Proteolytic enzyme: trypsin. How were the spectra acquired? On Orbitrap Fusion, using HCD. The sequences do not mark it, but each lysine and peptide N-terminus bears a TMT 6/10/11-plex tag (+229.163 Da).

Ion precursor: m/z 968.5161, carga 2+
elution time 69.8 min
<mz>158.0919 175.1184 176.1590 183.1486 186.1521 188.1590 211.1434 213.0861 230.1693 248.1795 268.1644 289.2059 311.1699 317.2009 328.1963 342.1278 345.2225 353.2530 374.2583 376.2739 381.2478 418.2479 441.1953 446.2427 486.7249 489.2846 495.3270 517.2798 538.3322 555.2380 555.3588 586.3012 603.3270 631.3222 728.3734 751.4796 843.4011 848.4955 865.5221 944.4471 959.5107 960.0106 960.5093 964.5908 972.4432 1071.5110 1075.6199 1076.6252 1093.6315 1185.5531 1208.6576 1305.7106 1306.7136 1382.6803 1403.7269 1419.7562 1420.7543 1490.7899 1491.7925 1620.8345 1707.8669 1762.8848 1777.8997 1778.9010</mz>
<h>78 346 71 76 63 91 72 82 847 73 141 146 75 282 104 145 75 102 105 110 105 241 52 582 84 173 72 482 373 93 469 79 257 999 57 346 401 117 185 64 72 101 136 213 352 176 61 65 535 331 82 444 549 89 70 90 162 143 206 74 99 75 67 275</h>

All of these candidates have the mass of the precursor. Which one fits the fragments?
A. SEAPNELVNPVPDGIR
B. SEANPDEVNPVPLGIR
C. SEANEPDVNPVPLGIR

Answer: B (SEANPDEVNPVPLGIR). b and y ion matches: 9 for A, 20 for B and 16 for C.

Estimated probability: 0.99
Annotated peaks: 158.0919 (y1-NH3); 175.1184 (y1); 183.1486 (internal PL-CO); 211.1434 (internal PL); 213.0861 (internal PD); 230.1693 (whole tag); 268.1644 (internal PLG); 289.2059 (a1); 311.1699 (internal VNP); 317.2009 (b1); 328.1963 (y3-NH3); 342.1278 (internal PDE); 345.2225 (y3); 381.2478 (internal PLGI); 418.2479 (a2); 441.1953 (internal PDEV); 446.2427 (b2); 489.2846 (a3); 517.2798 (b3); 538.3322 (y5-NH3); 555.2380 (internal PDEVN); 555.3588 (y5); 603.3270 (a4); 631.3222 (b4); 728.3734 (b5); 751.4796 (y7); 843.4011 (b6); 848.4955 (y8-NH3); 865.5221 (y8); 944.4471 (a7); 959.5107 (prec-H2O++); 960.0106 (prec-NH3++); 960.5093 (prec-NH3++ M+1); 964.5908 (y9); 972.4432 (b7); 1071.5110 (b8); 1075.6199 (y10-H2O); 1076.6252 (y10-H2O M+1); 1093.6315 (y10); 1185.5531 (b9); 1208.6576 (y11); 1305.7106 (y12); 1306.7136 (y12 M+1); 1419.7562 (y13); 1490.7899 (y14); 1491.7925 (y14 M+1)